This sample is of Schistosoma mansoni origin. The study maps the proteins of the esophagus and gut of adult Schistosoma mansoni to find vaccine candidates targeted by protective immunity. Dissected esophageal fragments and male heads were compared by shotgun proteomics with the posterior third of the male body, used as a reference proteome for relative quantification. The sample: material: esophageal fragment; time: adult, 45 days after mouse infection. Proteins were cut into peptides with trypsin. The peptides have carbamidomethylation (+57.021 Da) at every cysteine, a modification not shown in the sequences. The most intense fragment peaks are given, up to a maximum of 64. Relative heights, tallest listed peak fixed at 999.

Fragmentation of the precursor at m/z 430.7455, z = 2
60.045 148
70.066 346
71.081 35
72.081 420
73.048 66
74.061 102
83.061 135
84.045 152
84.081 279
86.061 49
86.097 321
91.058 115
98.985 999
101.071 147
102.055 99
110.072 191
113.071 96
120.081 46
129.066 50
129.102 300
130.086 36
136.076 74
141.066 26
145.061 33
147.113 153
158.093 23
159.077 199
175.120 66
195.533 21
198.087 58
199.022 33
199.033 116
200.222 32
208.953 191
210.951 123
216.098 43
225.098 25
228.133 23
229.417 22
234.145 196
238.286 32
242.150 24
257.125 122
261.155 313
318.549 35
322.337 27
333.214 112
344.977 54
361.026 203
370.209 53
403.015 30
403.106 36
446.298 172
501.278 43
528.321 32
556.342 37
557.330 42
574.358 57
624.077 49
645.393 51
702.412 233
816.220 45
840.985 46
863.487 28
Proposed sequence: ASGAQLVSK
Confidence in the match: firm, 99%
Molecular formula: C36H65N11O13
Monoisotopic mass: 859.4763 Da
Bonds covered: 7 of 8
Source protein: Putative merlin/moesin/ezrin/radixin (G4VND1)
Fragment annotation: 60.045 (imm. S), 72.081 (imm. V), 84.045 (imm. Q-17), 84.081 (imm. K-17), 86.097 (imm. L/I), 101.071 (imm. Q), 129.102 (y1-18), 130.086 (y1-17), 141.066 (b2-18), 147.113 (y1), 159.077 (b2), 198.087 (b3-18), 216.098 (b3), 234.145 (y2), 257.125 (int. GAQ), 333.214 (y3), 370.209 (int. GAQL), 446.298 (y4), 556.342 (y5-18), 557.330 (y5-17), 574.358 (y5), 645.393 (y6), 702.412 (y7)